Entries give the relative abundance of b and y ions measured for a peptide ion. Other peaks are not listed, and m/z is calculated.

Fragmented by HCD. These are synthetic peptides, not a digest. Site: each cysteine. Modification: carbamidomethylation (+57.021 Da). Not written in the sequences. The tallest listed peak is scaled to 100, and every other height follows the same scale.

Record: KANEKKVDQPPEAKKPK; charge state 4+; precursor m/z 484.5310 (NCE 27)
#1 147.11|9 [y_1]
#2 200.14|8 [b_2]
#3 244.17|18 [y_2]
#4 286.20|100 [y_5(2+)]
#5 350.21|14 [b_6(2+)]
#6 372.26|16 [y_3]
#7 380.21|11 [b_10(3+)]
#8 399.25|6 [y_7(2+)]
#9 399.75|8 [b_7(2+)]
#10 443.22|14 [b_4]
#11 447.77|47 [y_8(2+)]
#12 455.60|22 [y_12(3+)]
#13 457.26|33 [b_8(2+)]
#14 498.30|48 [y_13(3+)]
#15 511.80|23 [y_9(2+)]
#16 521.29|56 [b_9(2+)]
#17 564.65|11 [b_15(3+)]
#18 569.32|25 [y_10(2+)]
#19 569.81|14 [b_10(2+)]
#20 571.39|16 [y_5]
#21 579.33|27 [y_15(3+)]
#22 597.00|15 [b_16(3+)]
#23 603.01|100 [y_16(3+)]
#24 618.85|29 [y_11(2+)]
#25 682.86|72 [b_12(2+)]
#26 700.44|11 [y_6]
#27 797.49|13 [y_7]

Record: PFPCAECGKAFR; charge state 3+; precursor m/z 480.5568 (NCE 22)
#1 245.13|12 [b_2]
#2 549.74|3 [y_9(2+)]
#3 598.27|100 [y_10(2+)]
#4 671.81|6 [y_11(2+)]
#5 938.45|1 [y_8]

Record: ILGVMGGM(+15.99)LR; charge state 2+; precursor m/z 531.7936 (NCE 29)
#1 175.12|31 [y_1]
#2 227.18|34 [b_2]
#3 284.20|23 [b_3]
#4 340.66|16 [y_6(2+)]
#5 383.27|4 [b_4]
#6 390.20|3 [y_7(2+)]
#7 418.71|3 [y_8(2+)]
#8 475.25|19 [y_9(2+)]
#9 492.26|2 [y_4]
#10 549.28|17 [y_5]
#11 680.32|64 [y_6]
#12 779.39|9 [y_7]
#13 836.41|100 [y_8]
#14 888.47|7 [b_9]
#15 949.50|14 [y_9]

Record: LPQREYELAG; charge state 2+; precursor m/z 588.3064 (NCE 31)
#1 147.08|28 [y_2]
#2 211.14|4 [b_2]
#3 260.16|8 [y_3]
#4 389.20|1 [y_4]
#5 394.21|4 [b_6(2+)]
#6 458.73|100 [b_7(2+)]
#7 495.30|2 [b_4]
#8 515.27|27 [b_8(2+)]
#9 531.76|17 [y_9(2+)]
#10 550.79|7 [b_9(2+)]
#11 624.35|3 [b_5]
#12 787.41|9 [b_6]
#13 837.41|3 [y_7]
#14 916.45|83 [b_7]
#15 965.47|7 [y_8]
#16 1029.54|37 [b_8]
#17 1062.52|9 [y_9]

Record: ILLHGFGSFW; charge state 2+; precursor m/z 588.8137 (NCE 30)
#1 205.10|100 [y_1]
#2 227.18|13 [b_2]
#3 352.17|30 [y_2]
#4 477.32|13 [b_4]
#5 534.34|10 [b_5]
#6 681.41|13 [b_6]
#7 738.43|16 [b_7]
#8 825.46|32 [b_8]
#9 950.45|8 [y_8]
#10 972.53|30 [b_9]
#11 1063.54|5 [y_9]